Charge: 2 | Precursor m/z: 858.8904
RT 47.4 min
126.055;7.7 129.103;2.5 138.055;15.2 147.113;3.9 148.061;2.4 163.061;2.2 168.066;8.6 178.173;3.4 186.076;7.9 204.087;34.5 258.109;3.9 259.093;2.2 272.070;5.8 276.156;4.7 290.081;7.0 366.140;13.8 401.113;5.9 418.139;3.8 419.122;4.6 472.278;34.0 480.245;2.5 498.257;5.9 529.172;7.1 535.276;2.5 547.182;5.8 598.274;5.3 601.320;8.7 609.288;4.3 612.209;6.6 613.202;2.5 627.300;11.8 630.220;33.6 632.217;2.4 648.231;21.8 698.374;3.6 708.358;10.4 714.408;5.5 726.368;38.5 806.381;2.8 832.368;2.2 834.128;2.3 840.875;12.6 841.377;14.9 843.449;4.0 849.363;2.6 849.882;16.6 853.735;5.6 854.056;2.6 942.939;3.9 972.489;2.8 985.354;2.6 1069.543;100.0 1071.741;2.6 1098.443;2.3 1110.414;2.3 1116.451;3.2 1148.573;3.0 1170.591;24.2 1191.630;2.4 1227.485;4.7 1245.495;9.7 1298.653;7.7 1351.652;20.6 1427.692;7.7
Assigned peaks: y1-H2O (129.103) | y1 (147.113) | EQ internal (258.109) | EE internal (259.093) | b2-H2O (272.070) | y2 (276.156) | b2 (290.081) | b3-H2O (401.113) | C(cam)EQ internal (418.139) | b3 (419.122) | y4 (472.278) | b4-H2O (529.172) | y9++ (535.276) | b4 (547.182) | PEELE internal (598.274) | y5 (601.320) | b5-H2O (630.220) | b5 (648.231) | y6 (714.408) | y7 (843.449) | prec-H2O++ (849.882) | y8 (972.489) | b8-H2O (985.354) | y9 (1069.543) | b9-H2O (1098.443) | b9 (1116.451) | y10 (1170.591) | b10-H2O (1227.485) | b10 (1245.495) | y11 (1298.653) | y12 (1427.692)
Matches:
* EC(cam)EQTPEELEPVEK: very strong, 99%
Mods: carbamidomethylation on C2; Calculated mass: 1715.7560 Da; Precursor mass error: +6.0 ppm; Bonds covered: 11 of 13; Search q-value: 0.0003; Termini: one end was not made by the enzyme

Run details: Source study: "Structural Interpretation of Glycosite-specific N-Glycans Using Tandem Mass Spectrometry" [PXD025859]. Sample details: organism: Mus musculus; material: brain; treatment: sialidase. Proteins were cut into peptides with trypsin. Instrument: Orbitrap Fusion Lumos, HCD.